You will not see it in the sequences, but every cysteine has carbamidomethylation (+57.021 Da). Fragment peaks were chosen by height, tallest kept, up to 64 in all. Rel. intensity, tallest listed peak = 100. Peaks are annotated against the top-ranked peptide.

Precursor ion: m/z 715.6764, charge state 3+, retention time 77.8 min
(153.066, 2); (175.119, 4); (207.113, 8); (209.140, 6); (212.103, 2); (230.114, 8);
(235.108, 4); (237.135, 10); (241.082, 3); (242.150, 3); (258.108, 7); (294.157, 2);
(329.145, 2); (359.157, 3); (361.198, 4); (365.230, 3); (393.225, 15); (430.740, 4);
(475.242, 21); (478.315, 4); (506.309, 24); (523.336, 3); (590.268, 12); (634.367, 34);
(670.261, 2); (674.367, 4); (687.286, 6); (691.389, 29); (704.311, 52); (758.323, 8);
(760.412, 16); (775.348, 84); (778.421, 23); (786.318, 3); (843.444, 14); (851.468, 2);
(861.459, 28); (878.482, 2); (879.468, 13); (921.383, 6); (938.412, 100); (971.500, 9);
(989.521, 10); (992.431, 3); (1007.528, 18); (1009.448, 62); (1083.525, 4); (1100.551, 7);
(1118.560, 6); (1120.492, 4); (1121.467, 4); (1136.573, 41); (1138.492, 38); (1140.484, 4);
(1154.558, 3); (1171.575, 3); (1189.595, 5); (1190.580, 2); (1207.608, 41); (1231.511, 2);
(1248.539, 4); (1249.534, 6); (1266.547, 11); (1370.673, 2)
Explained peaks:
| m/z | ion |
|---|---|
| 175.12 | y1 |
| 361.20 | y2 |
| 475.24 | y3 |
| 590.27 | y4 |
| 704.31 | y5 |
| 775.35 | y6 |
| 938.41 | y7 |
| 1009.45 | y8 |
| 1138.49 | y9 |
| 1266.55 | y10 |
| 237.14 | b2 |
| 294.16 | b3 |
| 393.23 | b4 |
| 506.31 | b5 |
| 634.37 | b6 |
| 691.39 | b7 |
| 778.42 | b8 |
| 879.47 | b9 |
| 1007.53 | b10 |
| 1136.57 | b11 |
| 1207.61 | b12 |
| 1370.67 | b13 |
| 687.29 | y5-NH3 |
| 758.32 | y6-NH3 |
| 921.38 | y7-NH3 |
| 992.43 | y8-NH3 |
| 1121.47 | y9-NH3 |
| 1248.54 | y10-H2O |
| 1249.53 | y10-NH3 |
| 674.37 | b7-NH3 |
| 760.41 | b8-H2O |
| 861.46 | b9-H2O |
| 989.52 | b10-H2O |
| 1118.56 | b11-H2O |
| 1189.60 | b12-H2O |
| 1190.58 | b12-NH3 |
| 209.14 | a2 |
| 365.23 | a4 |
| 478.32 | a5 |
| 851.47 | a9 |
| 207.11 | int. AY-CO |
| 212.10 | int. TQ-H2O |
| 230.11 | int. TQ |
| 235.11 | int. AY |
| 242.15 | int. LQ |
| 258.11 | int. QE |
| 329.15 | int. QEA |
| 359.16 | int. TQE |
Top candidate: HVGVLQGSTQEAYANDNWR
Conf.: very strong
Alternative assignments: none
Elemental formula: C92H137N29O31; Monoisotopic mass: 2144.0035 Da; Mass error: +1.8 ppm; Bond coverage: 17 of 18; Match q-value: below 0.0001; Measured neutral mass: 2144.007 Da; Stretches of unproven order: H1-V2

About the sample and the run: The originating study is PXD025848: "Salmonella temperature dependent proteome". The sample was obtained from Salmonella enterica subsp. enterica serovar Typhimurium str. 14028S. Experimental condition: strain: 14028s (NCTC 12023); genotype: wild type; material: whole cell lysate; treatment: growth temperature 20 °C; medium: LB medium. Digestion enzyme: trypsin. MS instrument: Q Exactive.